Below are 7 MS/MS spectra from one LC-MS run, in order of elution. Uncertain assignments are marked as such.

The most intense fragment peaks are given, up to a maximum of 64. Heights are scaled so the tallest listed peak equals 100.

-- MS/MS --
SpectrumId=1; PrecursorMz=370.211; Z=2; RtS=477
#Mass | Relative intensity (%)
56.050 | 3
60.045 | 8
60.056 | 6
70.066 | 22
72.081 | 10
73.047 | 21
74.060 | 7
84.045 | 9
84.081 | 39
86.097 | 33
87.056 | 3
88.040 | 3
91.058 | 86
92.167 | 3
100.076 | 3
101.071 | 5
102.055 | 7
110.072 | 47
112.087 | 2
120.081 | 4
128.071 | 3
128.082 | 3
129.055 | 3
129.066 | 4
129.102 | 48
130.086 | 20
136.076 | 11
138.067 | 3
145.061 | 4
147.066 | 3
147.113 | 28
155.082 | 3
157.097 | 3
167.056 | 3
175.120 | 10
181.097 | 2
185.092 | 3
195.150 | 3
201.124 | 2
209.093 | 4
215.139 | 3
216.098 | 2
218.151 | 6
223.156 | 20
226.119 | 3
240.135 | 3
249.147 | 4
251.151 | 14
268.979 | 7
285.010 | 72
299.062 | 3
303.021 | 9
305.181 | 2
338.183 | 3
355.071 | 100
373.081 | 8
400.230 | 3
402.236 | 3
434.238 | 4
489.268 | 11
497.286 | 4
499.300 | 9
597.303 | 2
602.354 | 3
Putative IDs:
  HISPSAK [90%]
Share of listed intensity explained: 40% | Protein match: Neuronal growth regulator 1 (Negr1, Q80Z24) | Order not fixed by the main ion series: none
Peak identities:
- 147.113: y1
- 218.151: y2
- 305.181: y3
- 402.236: y4
- 489.268: y5
- 602.354: y6
- 251.151: b2
- 338.183: b3
- 129.102: y1-H2O
- 130.086: y1-NH3
- 201.124: y2-NH3
- 223.156: a2
- 60.045: imm(S)
- 70.066: imm(P)
- 84.081: imm(K-NH3)
- 86.097: imm(L/I)
- 110.072: imm(H)

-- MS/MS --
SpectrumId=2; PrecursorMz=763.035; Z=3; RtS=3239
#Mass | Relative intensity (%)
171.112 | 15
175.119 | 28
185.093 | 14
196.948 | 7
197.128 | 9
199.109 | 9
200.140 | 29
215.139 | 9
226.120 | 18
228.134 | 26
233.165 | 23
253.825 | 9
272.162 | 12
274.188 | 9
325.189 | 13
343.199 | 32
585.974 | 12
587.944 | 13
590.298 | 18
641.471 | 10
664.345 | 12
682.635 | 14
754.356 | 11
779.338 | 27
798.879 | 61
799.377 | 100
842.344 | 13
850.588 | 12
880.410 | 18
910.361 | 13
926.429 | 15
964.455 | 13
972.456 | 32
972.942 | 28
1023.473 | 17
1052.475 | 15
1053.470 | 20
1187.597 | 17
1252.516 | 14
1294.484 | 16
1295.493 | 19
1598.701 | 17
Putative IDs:
  AGITPSYPQGSSWEHVSNN[Deamidated]VR [55%]
  AGITPSYPQGSSWEHVSN[Deamidated]NVR [25%]
  another sequence or form [20%]
Localization is not certain.
Peak identities (best match):
- 175.119: y1
- 274.188: y2
- 590.298: y5
- 799.377: y14++
- 972.942: y17++
- 1023.473: y18++
- 343.199: b4
- 1598.701: b15
- 325.189: b4-H2O
- 272.162: int(GIT)

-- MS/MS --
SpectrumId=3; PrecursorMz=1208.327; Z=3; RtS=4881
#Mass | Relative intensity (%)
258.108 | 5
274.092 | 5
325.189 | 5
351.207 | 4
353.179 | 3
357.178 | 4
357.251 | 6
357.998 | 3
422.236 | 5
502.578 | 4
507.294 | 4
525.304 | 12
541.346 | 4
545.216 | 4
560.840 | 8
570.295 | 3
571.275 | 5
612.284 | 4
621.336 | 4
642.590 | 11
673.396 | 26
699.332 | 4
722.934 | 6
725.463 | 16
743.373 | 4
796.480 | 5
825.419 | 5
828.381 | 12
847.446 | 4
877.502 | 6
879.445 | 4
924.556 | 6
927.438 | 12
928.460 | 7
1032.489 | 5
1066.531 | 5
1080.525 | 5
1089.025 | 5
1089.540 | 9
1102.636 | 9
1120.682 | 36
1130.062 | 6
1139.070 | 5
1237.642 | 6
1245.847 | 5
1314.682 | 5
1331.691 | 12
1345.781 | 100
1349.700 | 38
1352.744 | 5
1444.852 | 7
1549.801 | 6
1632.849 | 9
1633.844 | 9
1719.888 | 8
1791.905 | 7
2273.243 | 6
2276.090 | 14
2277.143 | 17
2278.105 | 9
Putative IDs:
  EAKPVPQEQQTLPSVSAEQEVPQPVQAPASLLPK isolated at M+2 [65%]
  EAKPVPQEQQTLPSVSAEQ[Deamidated]EVPQPVQAPASLLPK isolated at M+1 [25%]
Either deamidation, or the instrument picked a heavier isotope.
Protein match: Uncharacterized protein C1orf198 homolog (Q8C3W1)
Peak identities (best match):
- 357.251: y3
- 725.463: y7
- 796.480: y8
- 924.556: y9
- 1120.682: y11
- 560.840: y11++
- 1345.781: y13
- 673.396: y13++
- 1444.852: y14
- 722.934: y14++
- 525.304: b5
- 879.445: b8
- 1349.700: b12
- 1632.849: b15
- 1719.888: b16
- 1089.025: b20++
- 507.294: b5-H2O
- 1331.691: b12-H2O
- 1080.525: b20-NH3++
- 1130.062: b21-NH3++
- 258.108: int(QE)
- 325.189: int(VPQ)
- 357.178: int(QEV)
- 422.236: int(PVPQ)
- 571.275: int(PSVSAE)
- 621.336: int(PQPVQA)
- 1633.844: b15 isotope

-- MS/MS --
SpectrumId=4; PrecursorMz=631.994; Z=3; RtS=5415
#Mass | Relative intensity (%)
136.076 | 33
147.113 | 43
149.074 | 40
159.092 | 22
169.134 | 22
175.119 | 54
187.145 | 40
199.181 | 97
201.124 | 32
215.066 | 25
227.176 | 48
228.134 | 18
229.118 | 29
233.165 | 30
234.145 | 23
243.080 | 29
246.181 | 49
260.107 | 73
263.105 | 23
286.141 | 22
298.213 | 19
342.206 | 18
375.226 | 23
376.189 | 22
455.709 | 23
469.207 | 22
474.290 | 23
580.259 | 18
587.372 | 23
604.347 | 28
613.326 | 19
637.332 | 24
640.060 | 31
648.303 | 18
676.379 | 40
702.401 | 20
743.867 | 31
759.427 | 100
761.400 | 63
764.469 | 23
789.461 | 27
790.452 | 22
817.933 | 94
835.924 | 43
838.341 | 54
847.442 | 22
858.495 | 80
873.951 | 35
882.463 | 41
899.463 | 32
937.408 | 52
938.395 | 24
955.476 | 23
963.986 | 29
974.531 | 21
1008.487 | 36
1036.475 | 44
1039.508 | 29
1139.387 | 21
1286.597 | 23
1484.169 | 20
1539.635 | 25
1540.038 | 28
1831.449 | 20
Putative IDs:
  MQINAEEVVVGDLVEVK, carrying a sodium ion in place of a proton (+21.982 Da) at an undetermined site [90%]
Protein match: Sodium/potassium-transporting ATPase subunit alpha-2 (Atp1a2, Q6PIE5)
Peak identities:
- 147.113: y1
- 246.181: y2
- 375.226: y3
- 474.290: y4
- 587.372: y5
- 702.401: y6
- 759.427: y7
- 858.495: y8
- 761.400: y14++
- 817.933: y15++
- 260.107: b2
- 838.341: b7
- 937.408: b8
- 1036.475: b9
- 243.080: b2-NH3
- 1008.487: a9
- 286.141: int(GDL)
- 298.213: int(VVV)
- 342.206: int(LVE)

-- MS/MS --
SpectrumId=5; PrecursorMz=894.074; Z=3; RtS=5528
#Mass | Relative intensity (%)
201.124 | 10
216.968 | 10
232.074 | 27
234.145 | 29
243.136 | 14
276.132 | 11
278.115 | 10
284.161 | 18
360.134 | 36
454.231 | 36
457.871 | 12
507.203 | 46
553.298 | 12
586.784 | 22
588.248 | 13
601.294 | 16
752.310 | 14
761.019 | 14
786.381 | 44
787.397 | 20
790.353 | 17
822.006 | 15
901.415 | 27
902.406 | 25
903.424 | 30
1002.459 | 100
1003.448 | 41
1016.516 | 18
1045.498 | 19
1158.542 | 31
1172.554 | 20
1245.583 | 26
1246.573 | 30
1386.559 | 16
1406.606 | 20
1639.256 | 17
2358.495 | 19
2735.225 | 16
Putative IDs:
  AC[Carbamidomethyl]QFPVSLLEEC[Carbamidomethyl]SGVTDANFGYSK isolated at M+1 [80%]
  another sequence or form [20%]
Peak identities:
- 234.145: y2
- 454.231: y4
- 601.294: y5
- 786.381: y7
- 901.415: y8
- 1002.459: y9
- 1158.542: y11
- 1245.583: y12
- 232.074: b2
- 360.134: b3
- 507.203: b4
- 790.353: b7
- 903.424: b8
- 1016.516: b9
- 201.124: int(SL)
- 243.136: int(LE)
- 276.132: int(QF)
- 284.161: int(PVS)

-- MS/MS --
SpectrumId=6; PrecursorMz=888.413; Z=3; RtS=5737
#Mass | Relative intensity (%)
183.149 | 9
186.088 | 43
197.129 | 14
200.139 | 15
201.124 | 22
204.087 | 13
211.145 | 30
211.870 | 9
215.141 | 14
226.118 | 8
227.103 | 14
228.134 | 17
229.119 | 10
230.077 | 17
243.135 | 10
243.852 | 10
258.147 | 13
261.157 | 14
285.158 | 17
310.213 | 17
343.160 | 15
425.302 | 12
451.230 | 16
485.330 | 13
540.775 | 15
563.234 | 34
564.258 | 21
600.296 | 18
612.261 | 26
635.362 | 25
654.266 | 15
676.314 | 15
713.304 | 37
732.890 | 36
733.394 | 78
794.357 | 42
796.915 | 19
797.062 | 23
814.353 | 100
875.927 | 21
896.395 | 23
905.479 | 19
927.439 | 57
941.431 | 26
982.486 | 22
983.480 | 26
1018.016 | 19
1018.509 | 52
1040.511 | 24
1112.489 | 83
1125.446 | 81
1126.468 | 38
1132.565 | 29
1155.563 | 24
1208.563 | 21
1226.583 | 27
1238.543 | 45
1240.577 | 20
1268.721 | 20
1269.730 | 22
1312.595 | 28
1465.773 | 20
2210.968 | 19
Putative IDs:
  QN[Ammonia-loss]HYQELNDILSLGNFTESTDGGK [15%]
  Q[Ammonia-loss]NHYQELNDILSLGNFTESTDGGK [10%]
  QNHYQ[Ammonia-loss]ELNDILSLGNFTESTDGGK [10%]
  QNHYQELN[Ammonia-loss]DILSLGNFTESTDGGK [5%]
  another sequence or form [60%]
Localization is not certain.
Peak identities (best match):
- 261.157: y3
- 564.258: y6
- 794.357: y8
- 941.431: y9
- 1112.489: y11
- 1312.595: y13
- 654.266: b5
- 896.395: b7
- 1125.446: b9
- 563.234: b9++
- 1238.543: b10
- 676.314: b11++
- 1208.563: y12-NH3
- 875.927: y17-NH3++
- 230.077: int(DGG)
- 258.147: int(SLG)
- 285.158: int(LGN)
- 343.160: int(LND)

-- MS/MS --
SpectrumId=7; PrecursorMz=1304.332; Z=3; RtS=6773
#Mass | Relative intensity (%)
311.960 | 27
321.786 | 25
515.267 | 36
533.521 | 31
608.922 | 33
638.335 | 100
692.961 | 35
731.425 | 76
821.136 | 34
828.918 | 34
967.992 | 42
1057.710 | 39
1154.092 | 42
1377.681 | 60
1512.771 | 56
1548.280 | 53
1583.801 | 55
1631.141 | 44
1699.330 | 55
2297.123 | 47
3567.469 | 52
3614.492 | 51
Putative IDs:
  ALC[Carbamidomethyl]GLTEAAAQ[Deamidated]AAYLVGISDPNSQAGHQGLVDPIQFAR [45%]
  another sequence or form [55%]
Peak identities:
- 731.425: y6
- 967.992: y18++
- 1154.092: y22++
- 1512.771: y29++
- 1548.280: y30++
- 1583.801: y31++
- 515.267: b5

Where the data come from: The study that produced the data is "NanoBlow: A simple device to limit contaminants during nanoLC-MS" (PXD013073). Derived from Mus musculus. Recorded for this sample: material: brain tryptic digest; dose: 100 ng peptide injected. Proteins were cut into peptides with trypsin. Data were collected with HCD fragmentation on Q Exactive.